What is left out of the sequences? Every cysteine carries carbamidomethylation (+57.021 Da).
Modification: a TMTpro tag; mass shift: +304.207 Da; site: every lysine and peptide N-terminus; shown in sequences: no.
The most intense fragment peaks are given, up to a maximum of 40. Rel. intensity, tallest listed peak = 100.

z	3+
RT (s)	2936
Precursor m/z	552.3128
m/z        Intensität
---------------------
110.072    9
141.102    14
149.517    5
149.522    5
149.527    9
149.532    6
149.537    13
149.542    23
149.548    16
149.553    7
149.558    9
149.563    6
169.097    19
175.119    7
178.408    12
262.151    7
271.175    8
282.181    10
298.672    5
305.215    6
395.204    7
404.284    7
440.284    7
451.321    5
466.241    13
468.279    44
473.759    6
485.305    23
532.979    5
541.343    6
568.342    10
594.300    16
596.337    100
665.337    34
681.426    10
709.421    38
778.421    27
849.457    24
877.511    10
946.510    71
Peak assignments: 141.102 int(PA-CO), 169.097 int(PA), 175.119 y_1, 282.181 int(IPA), 305.215 tag ion, 395.204 y_3, 440.284 a_1, 466.241 y_4, 468.279 b_1, 473.759 y_9(2+), 568.342 a_2, 594.300 y_5, 596.337 b_2, 665.337 y_6, 681.426 a_3, 709.421 b_3, 778.421 y_7, 849.457 y_8, 877.511 b_5, 946.510 y_9
Assignment: YQIPALAQAGYR - 0.99
Mods: only the fixed ones; Molecular formula: C70[13C]7H120N18[15N]2O20; Theoretical neutral mass: 1653.9163 Da; Matched intensity: 72%; Backbone bonds with an ion: 10 of 11; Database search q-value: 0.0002; Precursor neutral mass: 1653.917 Da; Order not fixed by the main ion series: G10-Y11

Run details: The sample derives from Homo sapiens. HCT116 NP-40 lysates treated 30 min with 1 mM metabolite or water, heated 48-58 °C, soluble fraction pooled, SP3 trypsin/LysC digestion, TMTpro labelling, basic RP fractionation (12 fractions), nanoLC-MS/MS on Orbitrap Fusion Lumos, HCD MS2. Recorded for this sample: strain: HCT116; material: cell lysate; extract: soluble fraction after 48-58 °C heat gradient; multiplexed treatments: water control, O-acetyl-ADP-ribose, ADP-ribose, nicotinamide, NAD, AMP (1 mM each). Proteins were proteolysed with trypsin. These are HCD spectra acquired on Orbitrap Fusion Lumos.